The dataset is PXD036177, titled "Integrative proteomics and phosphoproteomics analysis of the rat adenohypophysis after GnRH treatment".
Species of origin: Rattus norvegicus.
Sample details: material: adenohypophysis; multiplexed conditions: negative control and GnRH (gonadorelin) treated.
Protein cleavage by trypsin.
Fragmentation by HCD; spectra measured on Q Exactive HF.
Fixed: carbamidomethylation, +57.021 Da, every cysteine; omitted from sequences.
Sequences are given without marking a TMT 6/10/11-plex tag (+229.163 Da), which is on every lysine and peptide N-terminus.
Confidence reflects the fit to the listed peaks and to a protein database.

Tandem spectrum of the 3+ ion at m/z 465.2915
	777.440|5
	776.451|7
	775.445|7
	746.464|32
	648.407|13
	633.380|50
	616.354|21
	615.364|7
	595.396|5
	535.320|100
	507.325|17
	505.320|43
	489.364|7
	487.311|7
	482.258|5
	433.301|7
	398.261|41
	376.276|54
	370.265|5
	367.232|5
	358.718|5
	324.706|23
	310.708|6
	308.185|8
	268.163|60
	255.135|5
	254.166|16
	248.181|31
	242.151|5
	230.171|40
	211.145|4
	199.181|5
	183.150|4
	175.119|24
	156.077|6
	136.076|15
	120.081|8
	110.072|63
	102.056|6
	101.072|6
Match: PAHILQEK
Match confidence: 0.99
Modifications: only the fixed ones | Molecular formula: C58[13C]8H110N14[15N]2O16 | Precursor error: +2.3 ppm | Matched intensity: 77% | Bonds covered: 6 of 7 | Taxon: Rattus norvegicus | Order not fixed by the main ion series: P1-A2
Assigned peaks: [(101.072, "Imm-Q"), (102.056, "Imm-E"), (110.072, "Imm-H"), (230.171, "intact tag"), (242.151, "int. LQ"), (268.163, "b3++"), (308.185, "y3-H2O++"), (324.706, "b4++"), (370.265, "a2"), (376.276, "y1"), (398.261, "b2"), (487.311, "y2-H2O"), (505.320, "y2"), (507.325, "a3"), (535.320, "b3"), (615.364, "y3-H2O"), (616.354, "y3-NH3"), (633.380, "y3"), (648.407, "b4"), (746.464, "y4")]